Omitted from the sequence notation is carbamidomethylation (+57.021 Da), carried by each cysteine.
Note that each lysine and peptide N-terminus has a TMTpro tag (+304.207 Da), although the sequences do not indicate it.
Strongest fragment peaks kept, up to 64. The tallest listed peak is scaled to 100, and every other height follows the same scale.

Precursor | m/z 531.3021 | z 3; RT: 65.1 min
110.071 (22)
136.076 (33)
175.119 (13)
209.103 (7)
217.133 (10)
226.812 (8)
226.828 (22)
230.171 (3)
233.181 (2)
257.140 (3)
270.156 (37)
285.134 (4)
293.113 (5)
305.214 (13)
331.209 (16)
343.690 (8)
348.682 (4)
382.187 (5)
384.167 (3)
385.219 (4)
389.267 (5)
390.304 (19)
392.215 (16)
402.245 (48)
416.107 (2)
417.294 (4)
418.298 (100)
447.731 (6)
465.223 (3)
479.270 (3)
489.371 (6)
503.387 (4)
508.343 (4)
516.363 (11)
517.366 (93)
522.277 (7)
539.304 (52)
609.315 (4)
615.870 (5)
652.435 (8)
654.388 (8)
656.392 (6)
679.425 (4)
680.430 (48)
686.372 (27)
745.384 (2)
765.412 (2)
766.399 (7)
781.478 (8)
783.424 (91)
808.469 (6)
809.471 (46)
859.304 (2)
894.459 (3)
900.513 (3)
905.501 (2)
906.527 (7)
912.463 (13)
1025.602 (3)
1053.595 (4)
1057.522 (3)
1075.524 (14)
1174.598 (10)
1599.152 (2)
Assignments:
110.071  imm. H
136.076  imm. Y
175.119  y1
209.103  internal-HA
257.140  internal-FH-28
270.156  y5^2+
285.134  internal-FH
293.113  internal-YE
305.214  cleaved tag
331.209  y3
343.690  y6^2+
382.187  internal-PFH
385.219  y4-17
390.304  a1
392.215  y7^2+
402.245  y4
418.298  b1
447.731  y8-18^2+
489.371  a2
517.366  b2
522.277  y5-17
539.304  y5
609.315  internal-PFHAGV
652.435  a3
680.430  b3
686.372  y6
766.399  y7-17
781.478  a4
783.424  y7
809.471  b4
894.459  y8-18
906.527  b5
912.463  y8
1025.602  a6
1053.595  b6
1057.522  y9-18
1075.524  y9
1174.598  y10
First choice: LVYEPFHAGVR 99%
Formula: C69[13C]7H115N17[15N]2O18
Calculated mass: 1590.8843 Da
Error: +0.1 ppm
Share of listed intensity explained: 86%
From protein: Putative formiminoglutamase (Bd1603, Q6MMM4)
Species: Bdellovibrio bacteriovorus

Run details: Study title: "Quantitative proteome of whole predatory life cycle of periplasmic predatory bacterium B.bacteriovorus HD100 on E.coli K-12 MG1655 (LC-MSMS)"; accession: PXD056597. Species of origin: Bdellovibrio bacteriovorus HD100. Experimental condition: strain: HD100 and K-12 MG1655; material: cell pellet; genotype: wild type; medium: Ca/HEPES buffer. The proteins were cleaved with trypsin. The peptides were measured on Orbitrap Fusion Lumos.